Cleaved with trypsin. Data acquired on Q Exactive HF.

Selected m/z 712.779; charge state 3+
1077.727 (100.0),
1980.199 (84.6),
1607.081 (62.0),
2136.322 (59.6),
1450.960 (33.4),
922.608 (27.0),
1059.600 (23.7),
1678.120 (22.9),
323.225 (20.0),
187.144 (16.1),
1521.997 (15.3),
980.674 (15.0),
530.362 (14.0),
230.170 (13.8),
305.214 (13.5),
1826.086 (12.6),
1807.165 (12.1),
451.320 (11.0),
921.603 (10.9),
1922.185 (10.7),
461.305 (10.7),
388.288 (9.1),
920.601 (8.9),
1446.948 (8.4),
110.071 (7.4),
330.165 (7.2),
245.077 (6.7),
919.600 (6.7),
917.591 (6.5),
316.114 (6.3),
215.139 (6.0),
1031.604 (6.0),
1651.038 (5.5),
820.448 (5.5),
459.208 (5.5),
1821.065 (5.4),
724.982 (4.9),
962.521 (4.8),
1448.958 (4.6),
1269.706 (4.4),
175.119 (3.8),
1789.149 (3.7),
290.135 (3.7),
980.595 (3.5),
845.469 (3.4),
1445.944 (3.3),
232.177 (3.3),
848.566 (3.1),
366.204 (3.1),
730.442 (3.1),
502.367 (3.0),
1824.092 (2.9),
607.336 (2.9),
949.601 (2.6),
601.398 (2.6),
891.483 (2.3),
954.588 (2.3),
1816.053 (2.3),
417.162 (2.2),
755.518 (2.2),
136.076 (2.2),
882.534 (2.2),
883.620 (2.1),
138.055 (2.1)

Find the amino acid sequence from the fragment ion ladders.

The precursor, m/z 712.779 with charge state 3+, has neutral mass 2135.315 Da.

The y ladder begins at 19.018 (water plus a proton) and is read from the C-terminus:
y1 451.320: +432.302 = K(+304.21)
y2 883.620: +432.300 = K(+304.21)
y3 980.674: +97.054 = P
y4 1077.727: +97.053 = P
y6 1607.081: +529.354 = perhaps K(+304.21) + P (order unknown)
y7 1678.120: +71.039 = A
y8 1807.165: +129.045 = E
y9 1922.185: +115.020 = D
Step from the final y ion to the whole peptide (MH+): 214.14 = perhaps L/I + T (order unknown)

The b series goes from the N-terminus, and its starting value is a proton (1.007):
b2 215.139: +214.132 = perhaps L/I + T (order unknown)
b3 330.165: +115.026 = D
b4 459.208: +129.043 = E
b(n) 1059.600: +600.392 = an unresolved gap

That gives [214.132]DEA[529.354]PPK[TMTpro]K[TMTpro]; these steps do not settle the rest.

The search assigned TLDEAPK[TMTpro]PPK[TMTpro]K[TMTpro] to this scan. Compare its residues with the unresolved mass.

214.132 Da is TL, whose residues add up to 214.132.
529.354 Da is PK[TMTpro], whose residues add up to 529.355.
Total: 2135.314 Da calculated, 2135.315 Da from the precursor.

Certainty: confident
Fragment annotation: a(2) = 187.144; b(2) = 215.139; intact tag = 305.214; DEA internal = 316.114; b(3) = 330.165; y(1) = 451.320; b(4) = 459.208; APK[TMTpro] internal = 601.398; EAPK[TMTpro] internal = 730.442; y(5)^2 = 755.518; y(2) = 883.620; y(3) = 980.674; a(7) = 1031.604; b(7) = 1059.600; y(4) = 1077.727; y(6) = 1607.081; y(7) = 1678.120; y(8)-18 = 1789.149; y(8) = 1807.165; y(9) = 1922.185; precursor = 2136.322